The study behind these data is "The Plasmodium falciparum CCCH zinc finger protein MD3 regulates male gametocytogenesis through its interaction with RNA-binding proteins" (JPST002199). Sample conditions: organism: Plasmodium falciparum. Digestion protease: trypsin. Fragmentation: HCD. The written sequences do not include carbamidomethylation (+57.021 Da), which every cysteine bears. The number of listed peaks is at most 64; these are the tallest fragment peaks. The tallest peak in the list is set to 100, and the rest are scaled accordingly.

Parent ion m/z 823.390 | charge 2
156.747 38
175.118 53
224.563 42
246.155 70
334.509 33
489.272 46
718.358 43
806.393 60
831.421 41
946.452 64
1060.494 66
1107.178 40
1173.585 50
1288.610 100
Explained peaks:
- 1288.61: y_11
- 1060.49: y_9
- 946.45: y_8
- 175.12: y_1
- 1173.59: y_10
- 489.27: y_4
- 718.36: y_6
- 831.42: y_7
Suggested sequence: DNKDLNDINDSNIR, almost certain
PTMs: none; Share of listed intensity explained: 62%; Precursor neutral mass: 1644.765 Da